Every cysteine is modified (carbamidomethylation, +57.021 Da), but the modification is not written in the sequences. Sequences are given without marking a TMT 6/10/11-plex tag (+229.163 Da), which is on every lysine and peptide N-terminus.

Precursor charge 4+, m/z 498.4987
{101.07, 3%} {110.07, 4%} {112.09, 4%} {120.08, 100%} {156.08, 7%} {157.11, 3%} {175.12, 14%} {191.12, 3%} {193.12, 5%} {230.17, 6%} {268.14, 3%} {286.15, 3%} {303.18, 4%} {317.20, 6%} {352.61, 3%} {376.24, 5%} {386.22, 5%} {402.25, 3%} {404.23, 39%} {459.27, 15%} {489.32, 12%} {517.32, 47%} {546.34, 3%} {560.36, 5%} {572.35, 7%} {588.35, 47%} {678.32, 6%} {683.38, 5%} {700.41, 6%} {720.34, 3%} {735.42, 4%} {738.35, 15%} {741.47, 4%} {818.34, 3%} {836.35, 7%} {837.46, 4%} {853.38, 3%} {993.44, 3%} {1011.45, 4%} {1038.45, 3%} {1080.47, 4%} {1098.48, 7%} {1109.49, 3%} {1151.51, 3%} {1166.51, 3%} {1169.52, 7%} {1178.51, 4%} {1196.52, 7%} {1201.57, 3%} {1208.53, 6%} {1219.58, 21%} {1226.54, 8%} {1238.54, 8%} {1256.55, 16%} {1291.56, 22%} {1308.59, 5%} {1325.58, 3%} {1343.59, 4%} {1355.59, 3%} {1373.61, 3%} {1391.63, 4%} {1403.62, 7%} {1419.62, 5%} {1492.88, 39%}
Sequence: SSLAFSASSADQLGVQR with a calcium ion in place of two protons (+37.947 Da); the site is not settled (confidence 90%)
Source protein: Uncharacterized protein (NEMVEDRAFT_v1g207976, A7S7G8)
Taxon: Nematostella vectensis
Measured neutral mass: 1989.966 Da
What each peak is: 120.08 = imm F | 588.35 = b4 | 517.32 = b3 | 404.23 = b2 | 1291.56 = b11 | 1256.55 = y12 | 459.27 = y4 | 175.12 = y1 | 489.32 = a3 | 1238.54 = y12-H2O | 572.35 = y5 | 836.35 = y7-NH3 | 1169.52 = y11 | 1098.48 = y10 | 1403.62 = y13 | 700.41 = y6 | 230.17 = whole tag | 317.20 = b1 | 683.38 = y6-NH3 | 376.24 = a2 | 560.36 = a4 | 386.22 = b2-H2O | 1419.62 = b12 | 735.42 = b5 | 112.09 = imm R-NH3 | 1080.47 = y10-H2O | 303.18 = y2 | 1011.45 = y9 | 1391.63 = a12 | 1151.51 = y11-H2O | 993.44 = y9-H2O | 402.25 = y3 | 157.11 = y1-H2O | 853.38 = y7 | 286.15 = y2-NH3 | 101.07 = imm Q

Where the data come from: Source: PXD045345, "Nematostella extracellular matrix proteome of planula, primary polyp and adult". This sample is of Nematostella vectensis origin. Enzyme used for proteolysis: trypsin. Instrument used: Q Exactive.